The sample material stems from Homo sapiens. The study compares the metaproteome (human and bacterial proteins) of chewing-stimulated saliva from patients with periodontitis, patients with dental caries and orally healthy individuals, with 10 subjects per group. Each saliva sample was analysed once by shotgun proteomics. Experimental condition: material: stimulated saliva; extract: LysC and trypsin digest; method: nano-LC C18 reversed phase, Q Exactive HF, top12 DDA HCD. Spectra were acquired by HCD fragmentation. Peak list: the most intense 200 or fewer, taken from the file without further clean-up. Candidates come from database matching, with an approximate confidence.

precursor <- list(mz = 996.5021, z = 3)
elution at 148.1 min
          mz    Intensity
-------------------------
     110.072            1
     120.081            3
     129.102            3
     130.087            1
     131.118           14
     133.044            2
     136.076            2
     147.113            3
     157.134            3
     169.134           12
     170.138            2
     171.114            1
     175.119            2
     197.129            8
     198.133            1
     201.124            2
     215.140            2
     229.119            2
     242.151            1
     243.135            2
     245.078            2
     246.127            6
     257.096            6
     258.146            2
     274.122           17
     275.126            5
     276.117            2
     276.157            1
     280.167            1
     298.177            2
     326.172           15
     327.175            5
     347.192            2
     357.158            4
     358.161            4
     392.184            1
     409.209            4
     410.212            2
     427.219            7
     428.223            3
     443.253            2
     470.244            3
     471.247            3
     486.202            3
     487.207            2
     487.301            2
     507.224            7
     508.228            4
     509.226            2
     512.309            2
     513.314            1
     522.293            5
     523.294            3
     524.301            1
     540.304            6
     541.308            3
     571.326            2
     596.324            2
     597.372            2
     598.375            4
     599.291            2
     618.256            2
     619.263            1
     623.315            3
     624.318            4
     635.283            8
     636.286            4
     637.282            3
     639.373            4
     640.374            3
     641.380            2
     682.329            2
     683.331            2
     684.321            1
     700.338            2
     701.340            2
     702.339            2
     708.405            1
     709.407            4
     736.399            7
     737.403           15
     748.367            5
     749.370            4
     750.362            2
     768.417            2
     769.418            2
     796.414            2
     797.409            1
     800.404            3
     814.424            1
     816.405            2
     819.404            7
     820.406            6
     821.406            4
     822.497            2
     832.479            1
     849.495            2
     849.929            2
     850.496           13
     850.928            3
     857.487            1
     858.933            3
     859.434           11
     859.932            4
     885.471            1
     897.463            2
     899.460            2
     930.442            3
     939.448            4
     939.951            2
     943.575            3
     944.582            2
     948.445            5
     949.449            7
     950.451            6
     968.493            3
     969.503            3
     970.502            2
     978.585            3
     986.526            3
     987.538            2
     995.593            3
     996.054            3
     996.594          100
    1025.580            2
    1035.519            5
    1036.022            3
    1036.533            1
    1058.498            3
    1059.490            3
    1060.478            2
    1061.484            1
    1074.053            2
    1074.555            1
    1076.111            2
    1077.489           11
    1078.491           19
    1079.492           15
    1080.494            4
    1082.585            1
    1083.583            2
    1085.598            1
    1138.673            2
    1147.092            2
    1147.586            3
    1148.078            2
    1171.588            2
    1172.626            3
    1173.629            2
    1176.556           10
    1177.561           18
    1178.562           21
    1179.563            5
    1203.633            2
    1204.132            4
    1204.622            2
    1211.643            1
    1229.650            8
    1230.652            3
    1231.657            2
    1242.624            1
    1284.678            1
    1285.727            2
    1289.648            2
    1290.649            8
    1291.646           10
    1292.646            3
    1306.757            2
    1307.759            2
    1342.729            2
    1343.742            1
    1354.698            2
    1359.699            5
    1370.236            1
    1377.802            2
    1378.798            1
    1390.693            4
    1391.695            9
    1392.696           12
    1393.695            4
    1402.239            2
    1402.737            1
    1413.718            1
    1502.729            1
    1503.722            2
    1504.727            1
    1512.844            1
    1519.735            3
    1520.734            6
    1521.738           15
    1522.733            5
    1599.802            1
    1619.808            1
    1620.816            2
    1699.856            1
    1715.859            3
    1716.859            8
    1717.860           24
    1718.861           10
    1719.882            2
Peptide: DAKQAGLVSKIC[Carbamidomethyl]PVETLVEEAIQ[Deamidated]C[Carbamidomethyl]AEK
Confidence: 75%
Alternatives: DAKQ[Deamidated]AGLVSKIC[Carbamidomethyl]PVETLVEEAIQC[Carbamidomethyl]AEK, probability 10%; DAKQAGLVSKIC[Carbamidomethyl]PVETLVEEAIQC[Carbamidomethyl]AEK at M+1, probability 5%
Measured neutral mass: 2986.484 Da
Peak assignments (best match): 147.113 y(1), 276.157 y(2), 347.192 y(3), 507.224 y(4), 949.449 y(8), 1078.491 y(9), 1177.561 y(10), 1290.649 y(11), 1391.695 y(12), 1520.734 y(13), 1619.808 y(14), 1716.859 y(15), 858.933 y(15)^2+, 129.102 y(1)-H2O, 130.087 y(1)-NH3, 258.146 y(2)-H2O, 618.256 y(5)-H2O, 1060.478 y(9)-H2O, 1502.729 y(13)-H2O, 1503.722 y(13)-NH3, 1699.856 y(15)-NH3, 849.929 y(15)-H2O^2+, 930.442 y(16)-NH3^2+, 1392.696 y(25)-NH3^2+, 427.219 b(9)-NH3^2+, 242.151 internal AGL, 443.253 internal VETL, 133.044 imm(C(cam)), 508.228 y(4) iso1, 509.226 y(4) iso2, 619.263 y(5)-H2O iso1, 950.451 y(8) iso1, 1061.484 y(9)-H2O iso1, 1079.492 y(9) iso1, 1080.494 y(9) iso2, 1178.562 y(10) iso1, 1179.563 y(10) iso2, 1291.646 y(11) iso1, 1292.646 y(11) iso2, 1504.727 y(13)-NH3 iso1, 1620.816 y(14) iso1